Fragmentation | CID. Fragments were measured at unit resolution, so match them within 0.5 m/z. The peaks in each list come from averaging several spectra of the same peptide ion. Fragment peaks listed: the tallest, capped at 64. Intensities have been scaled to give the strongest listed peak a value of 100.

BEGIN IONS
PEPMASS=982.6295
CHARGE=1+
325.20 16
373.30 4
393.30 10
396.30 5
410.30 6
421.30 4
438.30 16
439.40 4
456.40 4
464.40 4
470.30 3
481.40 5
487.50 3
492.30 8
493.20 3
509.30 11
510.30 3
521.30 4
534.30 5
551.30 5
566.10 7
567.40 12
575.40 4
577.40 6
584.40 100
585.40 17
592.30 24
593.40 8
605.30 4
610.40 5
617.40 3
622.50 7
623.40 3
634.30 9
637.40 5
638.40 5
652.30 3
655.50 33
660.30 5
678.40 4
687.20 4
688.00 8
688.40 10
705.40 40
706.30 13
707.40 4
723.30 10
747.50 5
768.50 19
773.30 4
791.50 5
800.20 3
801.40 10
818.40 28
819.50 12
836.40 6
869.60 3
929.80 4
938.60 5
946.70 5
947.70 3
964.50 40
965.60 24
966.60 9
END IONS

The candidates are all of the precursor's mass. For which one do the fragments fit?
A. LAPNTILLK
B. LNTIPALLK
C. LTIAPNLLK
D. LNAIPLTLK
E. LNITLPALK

C, namely LTIAPNLLK. b and y ions that find a matching peak: 6 for A, 5 for B, 9 for C, 5 for D and 4 for E.

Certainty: secure
Peak annotations:
y5-NH3: 567.40
y5: 584.40
y5 M+1: 585.40
b6-H2O: 592.30
b6-H2O M+1: 593.40
y6: 655.50
b7-H2O: 705.40
b7-H2O M+1: 706.30
b7: 723.30
y7: 768.50
b8-H2O: 818.40
b8-H2O M+1: 819.50
precursor-H2O: 964.50